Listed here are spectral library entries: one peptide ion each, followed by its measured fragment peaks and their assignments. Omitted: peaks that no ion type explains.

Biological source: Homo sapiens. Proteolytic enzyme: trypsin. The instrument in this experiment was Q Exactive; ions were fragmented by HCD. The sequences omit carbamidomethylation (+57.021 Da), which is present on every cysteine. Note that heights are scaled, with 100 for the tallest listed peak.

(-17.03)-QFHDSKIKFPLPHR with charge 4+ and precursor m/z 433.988
409.2304,100.0% <y3+>;120.0809,38.5% <Imm-F>;175.1189,20.6% <y1+>;511.1949,18.2% <b4+>;404.5452,16.7% <b10+++>
205.1188,15.7% <y3++>;557.7878,15.5% <b9++>;312.1776,11.6% <y2+>;548.7822,10.5% <b9-H2O++>;606.3130,8.4% <b10++>
619.3682,7.6% <y5+>;396.1673,7.5% <b3+>;235.1184,4.5% <int(PH)>;726.3169,4.2% <b6+>;484.2552,4.1% <b8++>
392.2035,4.0% <y3-NH3+>;598.2249,3.9% <b5+>;662.8557,3.5% <b11++>;368.1725,3.3% <a3+>;522.3157,3.2% <y4+>
442.2387,2.8% <b11+++>;391.2205,2.7% <y3-H2O+>;231.1130,2.7% <a2+>
Probability: 0.99

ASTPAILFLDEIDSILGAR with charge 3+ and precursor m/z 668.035
731.4028,100.0% <y7+>;416.2611,58.3% <y4+>;303.1772,48.5% <y3+>;616.3767,44.0% <y6+>;1088.5588,36.7% <y10+>
844.4866,32.4% <y8+>;973.5286,16.2% <y9+>;242.1136,15.2% <b3-H2O+>;529.3450,14.4% <y5+>;1201.6367,13.9% <y11+>
245.0762,13.9% <int(DE)>;261.1590,12.7% <int(LF)>;282.1804,12.3% <int(PAI)>;175.1190,11.5% <y1+>;233.1651,11.4% <int(LF-CO)>
229.1180,9.5% <int(LD)>;169.0973,9.4% <int(PA)>;523.2853,9.2% <b6-H2O+>;358.1609,8.9% <int(LDE)>;541.2971,8.6% <b6+>
1348.7089,8.1% <y12+>;542.3313,8.0% <int(PAILF)>;376.1853,7.4% <int(FLD)>;395.2635,7.4% <int(PAIL)>;505.2246,6.2% <int(FLDE)>
636.3711,6.1% <b7-H2O+>;201.1230,5.3% <int(SI)>;246.1559,5.2% <y2+>;655.4122,3.3% <int(PAILFL)>;1070.5486,3.3% <y10-H2O+>
713.3937,3.2% <y7-H2O+>;217.0815,3.0% <int(DE-CO)>;654.3843,3.0% <b7+>;801.4416,2.8% <b8+>;489.2692,2.8% <int(LFLD)>
1158.6128,2.7% <b11+>;374.2455,2.4% <int(ILF)>
Probability: 0.99

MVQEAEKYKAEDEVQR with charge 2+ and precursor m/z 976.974
1137.5524,100.0% <y9+>;968.4628,92.5% <p-NH3++>;531.2891,90.2% <y4+>;974.4893,73.6% <y8+>;846.3940,65.6% <y7+>
861.9162,64.3% <y14++>;1265.6544,57.2% <y10+>;979.4529,49.8% <b8+>;967.9699,47.7% <p-H2O++>;1422.6670,43.4% <b12+>
1394.6826,40.6% <y11+>;688.2966,40.0% <b6+>;488.2158,33.4% <b4+>;853.4069,31.7% <y14-NH3++>;1465.7332,30.7% <y12+>
646.3124,30.0% <y5+>;175.1188,27.1% <y1+>;359.1747,24.9% <b3+>;733.3633,24.4% <y12++>;775.3566,23.2% <y6+>
1107.5607,22.1% <b9+>;559.2542,21.4% <b5+>;1594.7759,19.2% <y13+>;402.2451,18.7% <y3+>;911.4535,16.3% <y15++>
231.1162,16.0% <b2+>;816.3924,15.7% <b7+>;203.1213,10.2% <a2+>;1307.6321,9.8% <b11+>;258.1080,9.8% <int(QE)>
329.1451,8.2% <int(QEA)>;797.8812,7.8% <y13++>;1551.6953,7.7% <b13+>;1178.5924,7.6% <b10+>;303.1768,6.9% <y2+>
1778.8138,6.4% <b15+>;697.8400,5.4% <y11++>
Probability: 0.99

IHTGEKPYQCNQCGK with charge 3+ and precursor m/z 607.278
785.3409,100.0% <y13++>;251.1501,81.5% <b2+>;601.2760,66.5% <p-H2O+++>;569.5834,59.8% <y14+++>;129.1022,50.4% <y1-H2O+>
1154.4707,34.3% <y9+>;766.2967,15.4% <y6+>;734.8176,15.3% <y12++>;223.1545,14.2% <a2+>;776.8301,12.7% <y13-NH3++>
147.1124,11.7% <y1+>;364.1638,11.1% <y3+>;204.1342,8.6% <y2+>;776.3335,8.4% <y13-H2O++>;577.7390,8.2% <y9++>
894.3599,7.9% <y7+>;641.7888,7.9% <y10++>;352.1982,4.6% <b3+>;130.0856,4.3% <y1-NH3+>;159.0762,3.3% <int(TG)>
239.1141,3.3% <int(HT)>;853.8708,3.2% <y14++>;288.1193,3.1% <int(TGE)>;492.2223,2.8% <y4+>
Probability: 0.99